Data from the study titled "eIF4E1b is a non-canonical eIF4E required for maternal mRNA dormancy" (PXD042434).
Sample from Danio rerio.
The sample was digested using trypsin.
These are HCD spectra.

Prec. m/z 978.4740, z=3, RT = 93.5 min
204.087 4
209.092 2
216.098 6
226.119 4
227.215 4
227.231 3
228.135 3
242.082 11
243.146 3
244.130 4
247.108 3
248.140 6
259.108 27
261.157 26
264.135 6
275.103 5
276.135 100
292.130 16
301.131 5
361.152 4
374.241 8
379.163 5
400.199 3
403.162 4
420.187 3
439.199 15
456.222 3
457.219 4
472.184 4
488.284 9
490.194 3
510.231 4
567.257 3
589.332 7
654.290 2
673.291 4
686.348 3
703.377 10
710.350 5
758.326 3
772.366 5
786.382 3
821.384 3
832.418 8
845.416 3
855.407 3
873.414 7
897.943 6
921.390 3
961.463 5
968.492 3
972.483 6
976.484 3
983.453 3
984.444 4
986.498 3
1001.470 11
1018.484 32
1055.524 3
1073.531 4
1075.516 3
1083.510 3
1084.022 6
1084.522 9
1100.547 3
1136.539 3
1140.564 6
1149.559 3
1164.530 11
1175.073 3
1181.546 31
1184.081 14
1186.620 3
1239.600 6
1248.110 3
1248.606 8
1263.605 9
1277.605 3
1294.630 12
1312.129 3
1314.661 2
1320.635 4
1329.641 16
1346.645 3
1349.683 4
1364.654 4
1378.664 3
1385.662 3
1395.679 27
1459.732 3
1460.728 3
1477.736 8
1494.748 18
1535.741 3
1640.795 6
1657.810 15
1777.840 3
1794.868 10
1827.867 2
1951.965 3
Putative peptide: FQYQSLSEGVHYVTLYGEENTNINK, 0.99
Elemental formula: C131H193N33O44; Mass error: +4.2 ppm; Bond coverage: 20 of 24; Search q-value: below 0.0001; Precursor neutral mass: 2932.400 Da
Peak annotations: 261.157 (y2), 374.241 (y3), 488.284 (y4), 589.332 (y5), 703.377 (y6), 832.418 (y7), 961.463 (y8), 1018.484 (y9), 1181.546 (y10), 1294.630 (y11), 1395.679 (y12), 1494.748 (y13), 1657.810 (y14), 1794.868 (y15), 897.943 (y15++), 1084.022 (y19++), 1140.564 (y20++), 1184.081 (y21++), 1248.110 (y22++), 1329.641 (y23++), 276.135 (b2), 439.199 (b3), 567.257 (b4), 654.290 (b5), 983.453 (b8), 243.146 (y2-H2O), 244.130 (y2-NH3), 686.348 (y6-NH3), 1164.530 (y10-NH3), 1277.605 (y11-NH3), 1378.664 (y12-NH3), 1640.795 (y14-NH3), 1777.840 (y15-NH3), 1075.516 (y19-NH3++), 1175.073 (y21-H2O++), 1239.600 (y22-NH3++), 1320.635 (y23-H2O++), 259.108 (b2-NH3), 248.140 (a2), 216.098 (int. QS), 228.135 (int. NI), 264.135 (int. QY-CO), 292.130 (int. QY), 301.131 (int. HY), 361.152 (int. YQS-H2O), 379.163 (int. YQS), 400.199 (int. VHY), 420.187 (int. QYQ), 457.219 (int. GVHY), 1084.522 (y19++ isotope), 1248.606 (y22++ isotope)